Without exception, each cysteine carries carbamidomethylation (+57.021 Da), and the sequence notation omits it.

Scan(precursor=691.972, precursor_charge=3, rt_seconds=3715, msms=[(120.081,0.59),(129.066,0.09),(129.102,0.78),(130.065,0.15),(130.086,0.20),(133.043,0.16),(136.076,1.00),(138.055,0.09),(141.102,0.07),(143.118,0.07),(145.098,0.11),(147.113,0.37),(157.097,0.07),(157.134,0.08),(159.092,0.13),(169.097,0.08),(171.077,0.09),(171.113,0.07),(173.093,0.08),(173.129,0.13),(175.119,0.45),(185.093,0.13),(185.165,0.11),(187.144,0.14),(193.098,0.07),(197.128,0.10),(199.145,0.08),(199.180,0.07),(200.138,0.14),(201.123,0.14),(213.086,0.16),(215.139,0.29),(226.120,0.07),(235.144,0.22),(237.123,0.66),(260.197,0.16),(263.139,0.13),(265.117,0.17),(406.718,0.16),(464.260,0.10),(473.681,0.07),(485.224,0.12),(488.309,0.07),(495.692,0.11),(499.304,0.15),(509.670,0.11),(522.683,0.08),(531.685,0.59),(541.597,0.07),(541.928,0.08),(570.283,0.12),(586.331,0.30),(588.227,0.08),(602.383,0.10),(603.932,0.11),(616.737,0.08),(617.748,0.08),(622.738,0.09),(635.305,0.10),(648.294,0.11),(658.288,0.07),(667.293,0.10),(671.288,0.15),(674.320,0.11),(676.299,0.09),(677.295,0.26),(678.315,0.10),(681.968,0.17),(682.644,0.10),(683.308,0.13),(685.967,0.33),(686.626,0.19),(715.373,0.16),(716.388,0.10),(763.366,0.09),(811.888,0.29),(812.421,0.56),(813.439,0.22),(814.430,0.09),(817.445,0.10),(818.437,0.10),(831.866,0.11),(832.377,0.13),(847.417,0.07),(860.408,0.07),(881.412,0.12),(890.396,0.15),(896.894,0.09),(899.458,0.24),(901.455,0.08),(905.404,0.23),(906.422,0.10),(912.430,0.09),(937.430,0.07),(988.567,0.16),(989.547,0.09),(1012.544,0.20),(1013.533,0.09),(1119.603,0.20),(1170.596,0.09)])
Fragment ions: y1 +R = 175.119, y4 +PQV = 499.304, y5 +S = 586.331, y6 +E = 715.373, y7 +P = 812.421, y7++ = 406.718, y8 +S = 899.458, y9 +L = 1012.544, y14++ = 831.866, y15++ +F = 905.404, y15+++ = 603.932, y16+++ +Y = 658.288, b2 +TY = 265.117, b8++ = 531.685, b9++ +L = 588.227, y15-NH3++ = 896.894, b8-H2O++ = 522.683, b10-H2O++ = 622.738, a2 = 237.123, parent-H2O+++ = 685.967, immonium F = 120.081, immonium Y = 136.076, immonium W = 159.092
ID: TYFSHWSDLSPESPQVR, carrying a calcium ion in place of two protons (+37.947 Da) at an undetermined site
P(correct): 0.90
Competing matches: none
Measured neutral mass: 2072.894 Da

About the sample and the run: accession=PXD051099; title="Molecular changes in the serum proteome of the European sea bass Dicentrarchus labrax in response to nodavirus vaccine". The analysed material came from Dicentrarchus labrax. For digestion, trypsin was used. Tandem mass spectra were obtained on Orbitrap Exploris 480.